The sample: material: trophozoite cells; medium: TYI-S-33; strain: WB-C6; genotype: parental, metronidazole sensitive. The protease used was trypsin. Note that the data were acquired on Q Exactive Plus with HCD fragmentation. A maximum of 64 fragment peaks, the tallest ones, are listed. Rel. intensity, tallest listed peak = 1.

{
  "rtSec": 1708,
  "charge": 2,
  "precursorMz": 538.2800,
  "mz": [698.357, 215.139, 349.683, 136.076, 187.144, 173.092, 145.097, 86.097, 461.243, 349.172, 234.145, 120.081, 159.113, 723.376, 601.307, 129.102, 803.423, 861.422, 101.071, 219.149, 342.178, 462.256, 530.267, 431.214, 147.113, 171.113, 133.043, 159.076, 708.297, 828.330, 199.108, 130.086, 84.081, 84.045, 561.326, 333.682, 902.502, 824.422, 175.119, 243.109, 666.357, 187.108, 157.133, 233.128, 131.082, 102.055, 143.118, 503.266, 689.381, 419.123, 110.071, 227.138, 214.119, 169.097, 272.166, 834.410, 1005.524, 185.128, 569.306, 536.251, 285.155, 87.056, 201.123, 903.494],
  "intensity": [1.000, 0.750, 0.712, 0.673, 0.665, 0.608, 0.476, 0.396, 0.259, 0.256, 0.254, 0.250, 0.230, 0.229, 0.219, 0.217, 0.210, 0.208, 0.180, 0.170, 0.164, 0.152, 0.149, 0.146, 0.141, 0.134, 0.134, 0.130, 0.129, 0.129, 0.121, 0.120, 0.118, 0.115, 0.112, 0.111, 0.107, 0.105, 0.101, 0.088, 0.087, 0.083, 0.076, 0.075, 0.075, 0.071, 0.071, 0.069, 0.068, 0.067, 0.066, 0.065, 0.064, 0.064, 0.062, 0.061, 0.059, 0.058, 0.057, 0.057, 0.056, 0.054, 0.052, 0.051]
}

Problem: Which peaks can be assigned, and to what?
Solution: 175.12 y1 +R | 530.27 y5 | 601.31 y6 +A | 698.36 y7 +P | 349.68 y7²⁺ | 861.42 y8 +Y | 431.21 y8²⁺ | 215.14 b2 +TL | 187.14 a2 | 169.10 internal-PA | 86.10 imm. L/I | 87.06 imm. N | 136.08 imm. Y

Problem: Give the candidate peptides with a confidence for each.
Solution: TLYPAGSNPR
Match probability: 0.99